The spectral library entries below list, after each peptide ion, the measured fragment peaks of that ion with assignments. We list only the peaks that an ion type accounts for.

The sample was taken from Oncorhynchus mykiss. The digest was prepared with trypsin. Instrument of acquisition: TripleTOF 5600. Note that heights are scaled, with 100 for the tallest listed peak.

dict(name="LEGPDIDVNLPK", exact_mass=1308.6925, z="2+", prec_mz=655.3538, ms2=[(201.1244, 9, "int. DI-CO"), (215.1402, 40, "a2"), (226.1541, 4, "y2-H2O"), (229.1201, 14, "int. DI"), (243.1364, 26, "b2"), (244.1663, 37, "y2"), (300.1585, 6, "b3"), (329.1482, 11, "int. DVN"), (357.2541, 6, "y3"), (383.1909, 4, "int. GPDI"), (471.2903, 14, "y4"), (494.2183, 6, "b5-H2O"), (512.2354, 5, "b5"), (540.2689, 3, "int. PDIDV"), (570.3638, 14, "y5"), (646.3391, 5, "precursor-H2O++"), (685.3928, 48, "y6"), (798.4780, 27, "y7"), (913.4997, 34, "y8"), (935.4579, 8, "b9-H2O"), (953.4656, 5, "b9"), (1010.5495, 14, "y9"), (1050.5483, 3, "y10-NH3"), (1067.5735, 100, "y10"), (1178.6049, 6, "y11-H2O"), (1196.6091, 8, "y11")])
P(correct): 0.99

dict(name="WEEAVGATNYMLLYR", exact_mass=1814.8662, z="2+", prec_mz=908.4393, ms2=[(216.0998, 17, "int. TN"), (259.0923, 4, "int. EE"), (288.1389, 6, "a2"), (316.1284, 17, "b2"), (330.1316, 9, "int. EEA"), (338.1795, 9, "y2"), (445.1695, 22, "b3"), (451.2696, 6, "y3"), (516.2111, 13, "b4"), (564.3539, 5, "y4"), (592.2994, 4, "y10-H2O++"), (742.3626, 2, "y13-NH3++"), (858.4623, 8, "y6"), (955.4784, 4, "y7-NH3"), (972.5031, 14, "y7"), (1073.5497, 19, "y8"), (1144.5757, 19, "y9"), (1183.6157, 8, "y10-H2O"), (1201.6055, 100, "y10"), (1300.6564, 24, "y11"), (1371.7035, 21, "y12"), (1483.7241, 2, "y13-NH3")])
P(correct): 0.99

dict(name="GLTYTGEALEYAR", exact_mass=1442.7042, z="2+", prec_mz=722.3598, ms2=[(237.1255, 19, "int. TY-CO"), (254.1524, 11, "b3-H2O"), (265.1183, 12, "int. TY"), (272.1616, 10, "b3"), (288.1228, 4, "int. TGE"), (366.1665, 6, "int. TYT"), (409.2258, 13, "y3"), (536.2804, 8, "b5"), (538.2739, 20, "y4"), (628.3113, 6, "y11-H2O++"), (651.3430, 16, "y5"), (704.3323, 5, "b7-H2O"), (851.4321, 23, "y7"), (908.4543, 77, "y8"), (991.4872, 3, "y9-H2O"), (992.4714, 3, "y9-NH3"), (1009.5014, 100, "y9"), (1172.5646, 46, "y10"), (1255.6053, 4, "y11-H2O"), (1273.6162, 16, "y11")])
P(correct): 0.99